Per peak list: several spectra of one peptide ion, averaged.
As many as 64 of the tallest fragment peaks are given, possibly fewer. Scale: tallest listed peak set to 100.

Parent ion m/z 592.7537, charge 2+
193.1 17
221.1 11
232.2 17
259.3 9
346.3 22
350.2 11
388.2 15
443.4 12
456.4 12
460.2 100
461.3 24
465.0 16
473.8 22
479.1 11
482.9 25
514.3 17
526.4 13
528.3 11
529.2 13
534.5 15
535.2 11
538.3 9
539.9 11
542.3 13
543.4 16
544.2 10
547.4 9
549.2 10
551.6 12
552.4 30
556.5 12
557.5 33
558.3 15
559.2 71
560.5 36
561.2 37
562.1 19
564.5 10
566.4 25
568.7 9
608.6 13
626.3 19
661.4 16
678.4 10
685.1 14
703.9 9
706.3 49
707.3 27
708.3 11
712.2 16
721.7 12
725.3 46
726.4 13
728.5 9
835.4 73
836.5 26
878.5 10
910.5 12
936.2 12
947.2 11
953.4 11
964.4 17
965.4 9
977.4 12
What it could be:
1. GYEEM[Oxidation]VNNGR: firm, 99%
Modifications: oxidation on M5; Formula: C47H73N15O19S; Calculated monoisotopic mass: 1183.4928 Da; Protein: Protein GlcG (glcG, P0AEQ1); Taxon: Escherichia coli; Residues whose order the peaks leave open: G9-R10
Labelled peaks:
  232.2 y2
  346.3 y3
  460.2 y4
  559.2 y5
  706.3 y6
  835.4 y7
  964.4 y8
  482.9 y8²⁺
  564.5 y9²⁺
  221.1 b2
  350.2 b3
  479.1 b4
  626.3 b5
  725.3 b6
  953.4 b8
  542.3 y5-NH3
  193.1 a2
  461.3 y4 13C
  726.4 b6 13C
  836.5 y7 13C
  965.4 y8 13C

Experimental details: The sample is from Escherichia coli. Dissociation method: CID. Low-resolution MS/MS; allow 0.5 m/z on fragment masses.